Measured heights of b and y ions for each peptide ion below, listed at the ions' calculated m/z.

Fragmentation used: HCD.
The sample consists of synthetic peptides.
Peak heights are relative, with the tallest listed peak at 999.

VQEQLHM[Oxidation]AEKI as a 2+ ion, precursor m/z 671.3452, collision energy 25
BEGIN PEAKS
- 228.134 / 999 "b2"
- 260.197 / 596 "y2"
- 357.177 / 319 "b3"
- 557.782 / 684 "y9++"
- 605.798 / 888 "b10++"
- 621.811 / 659 "y10++"
- 857.455 / 260 "y7"
- 953.451 / 313 "b8"
- 1082.494 / 976 "b9"
- 1114.556 / 939 "y9"
END PEAKS

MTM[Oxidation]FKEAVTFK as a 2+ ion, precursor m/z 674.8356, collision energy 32
BEGIN PEAKS
- 147.113 / 999 "y1"
- 233.095 / 140 "b2"
- 294.181 / 528 "y2"
- 380.131 / 187 "b3"
- 395.229 / 388 "y3"
- 494.297 / 73 "y4"
- 527.199 / 92 "b4"
- 558.792 / 420 "y9++"
- 565.334 / 130 "y5"
- 609.315 / 345 "y10++"
- 694.377 / 320 "y6"
- 822.472 / 295 "y7"
- 855.374 / 99 "b7"
- 954.442 / 83 "b8"
- 969.540 / 411 "y8"
- 1116.576 / 130 "y9"
END PEAKS

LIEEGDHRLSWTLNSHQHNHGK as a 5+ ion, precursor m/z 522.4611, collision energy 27
BEGIN PEAKS
- 147.113 / 471 "y1"
- 204.134 / 323 "y2"
- 227.175 / 814 "b2"
- 429.210 / 197 "y7++"
- 455.236 / 171 "y4"
- 472.726 / 466 "y8++"
- 515.915 / 437 "y13+++"
- 529.747 / 770 "y9++"
- 586.289 / 992 "y10++"
- 636.813 / 652 "y11++"
- 651.330 / 805 "y16+++"
- 708.679 / 762 "y18+++"
- 719.360 / 311 "b12++"
- 720.354 / 302 "y6"
- 751.693 / 999 "y19+++"
- 794.708 / 487 "y20+++"
END PEAKS